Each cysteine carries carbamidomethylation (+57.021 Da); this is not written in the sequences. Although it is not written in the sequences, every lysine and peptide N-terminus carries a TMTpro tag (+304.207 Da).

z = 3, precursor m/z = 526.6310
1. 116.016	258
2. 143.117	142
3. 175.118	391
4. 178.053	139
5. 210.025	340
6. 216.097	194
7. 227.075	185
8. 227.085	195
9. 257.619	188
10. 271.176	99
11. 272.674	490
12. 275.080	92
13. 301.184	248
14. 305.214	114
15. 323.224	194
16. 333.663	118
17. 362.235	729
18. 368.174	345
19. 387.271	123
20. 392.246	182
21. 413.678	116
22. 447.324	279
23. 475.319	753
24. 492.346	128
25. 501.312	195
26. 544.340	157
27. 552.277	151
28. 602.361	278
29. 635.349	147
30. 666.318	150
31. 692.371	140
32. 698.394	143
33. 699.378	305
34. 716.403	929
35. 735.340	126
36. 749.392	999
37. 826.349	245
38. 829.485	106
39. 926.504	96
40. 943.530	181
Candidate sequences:
1. GLCGGLNTNVLR, 99%
Modifications: only the fixed ones; Precursor mass error: +2.0 ppm; Intensity explained: 61%; Order not shown by the fragments: V10-L11
Peak annotations: b5 (749.392); y6 (716.403); b2 (475.319); b1 (362.235); y1 (175.118); y6-NH3 (699.378); a2 (447.324); y5 (602.361); y4 (501.312); internal NT (216.097); y9 (943.530); b3 (635.349); y6-H2O (698.394); b4 (692.371); y3 (387.271); cleaved tag (305.214); y7 (829.485); y2-NH3 (271.176); y9-NH3 (926.504); internal CGG (275.080)

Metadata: The digesting enzyme was trypsin. The instrument in this experiment was Orbitrap Exploris 480. Where isotope peaks gave a fragment's charge, it was converted to its singly charged m/z.